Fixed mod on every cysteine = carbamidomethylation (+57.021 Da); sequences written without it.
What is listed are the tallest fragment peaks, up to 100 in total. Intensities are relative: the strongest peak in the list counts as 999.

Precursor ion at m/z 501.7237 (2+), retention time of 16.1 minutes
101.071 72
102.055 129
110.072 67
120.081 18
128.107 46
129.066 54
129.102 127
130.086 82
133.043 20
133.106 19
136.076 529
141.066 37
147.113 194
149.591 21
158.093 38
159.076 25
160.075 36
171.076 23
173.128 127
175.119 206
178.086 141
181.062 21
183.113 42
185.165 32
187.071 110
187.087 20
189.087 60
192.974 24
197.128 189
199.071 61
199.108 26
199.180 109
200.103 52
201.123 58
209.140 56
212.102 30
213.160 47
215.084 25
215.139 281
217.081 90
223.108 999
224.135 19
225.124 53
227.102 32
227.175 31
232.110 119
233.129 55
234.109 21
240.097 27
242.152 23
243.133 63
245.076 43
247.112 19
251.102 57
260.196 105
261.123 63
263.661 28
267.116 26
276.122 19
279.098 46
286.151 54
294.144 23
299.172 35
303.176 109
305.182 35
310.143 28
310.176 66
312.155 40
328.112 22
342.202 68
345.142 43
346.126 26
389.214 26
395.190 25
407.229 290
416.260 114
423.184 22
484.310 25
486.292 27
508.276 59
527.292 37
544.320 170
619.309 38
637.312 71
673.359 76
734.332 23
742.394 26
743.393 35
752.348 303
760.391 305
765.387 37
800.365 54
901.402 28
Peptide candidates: {"SYDETPYK": "99%"}
Modifications: none
Calculated monoisotopic mass: 1001.4342 Da
Intensity explained: 39%
Bond coverage: 5 of 7
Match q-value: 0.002
Precursor neutral mass: 1001.433 Da
Assignments: 147.113 y1; 310.176 y2; 407.229 y3; 508.276 y4; 752.348 y6; 251.102 b2; 129.102 y1-H2O; 130.086 y1-NH3; 619.309 y5-H2O; 734.332 y6-H2O; 223.108 a2; 328.112 int(DET-H2O); 346.126 int(DET); 102.055 imm(E); 136.076 imm(Y)
Another precursor seems to contribute: ELSEQIQR (2+), giving 175.119 y1; 243.133 b2; 303.176 y2; 416.260 y3; 544.320 y4; 673.359 y5; 760.391 y6

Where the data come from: Digestion was done with trypsin. Fragmentation: HCD; instrument: Q Exactive HF.